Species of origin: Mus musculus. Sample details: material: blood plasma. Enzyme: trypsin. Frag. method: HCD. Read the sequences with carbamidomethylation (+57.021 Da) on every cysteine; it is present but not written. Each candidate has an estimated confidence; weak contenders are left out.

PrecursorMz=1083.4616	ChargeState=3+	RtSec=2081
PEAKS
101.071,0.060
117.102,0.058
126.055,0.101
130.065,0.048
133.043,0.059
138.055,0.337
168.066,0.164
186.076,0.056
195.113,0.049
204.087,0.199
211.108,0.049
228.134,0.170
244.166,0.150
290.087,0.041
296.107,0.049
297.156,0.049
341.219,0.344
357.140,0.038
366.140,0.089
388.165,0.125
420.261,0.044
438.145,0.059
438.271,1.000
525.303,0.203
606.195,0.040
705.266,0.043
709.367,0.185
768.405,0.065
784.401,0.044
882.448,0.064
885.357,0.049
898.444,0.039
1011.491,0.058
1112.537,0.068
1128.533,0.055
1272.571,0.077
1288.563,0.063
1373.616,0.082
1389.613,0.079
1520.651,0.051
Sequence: VQCYNGYSLQNGQDTM(ox)TCTENGWSPPPK (99%)
Mods: oxidation on M16; Chemical formula: C136H202N38O49S3; Precursor error: -0.5 ppm; Matched intensity: 62%; Backbone bonds with an ion: 14 of 27
Peaks accounted for:
y2: 244.166
y3: 341.219
y4: 438.271
y5: 525.303
y7: 768.405
y8: 882.448
y9: 1011.491
y10: 1112.537
y11: 1272.571
y12: 1373.616
y13: 1520.651
b2: 228.134
b3: 388.165
b7: 885.357
y4-H2O: 420.261
b2-NH3: 211.108
b6-NH3: 705.266
internal-PP: 195.113
internal-CYN: 438.145
imm(Q): 101.071
imm(C(cam)): 133.043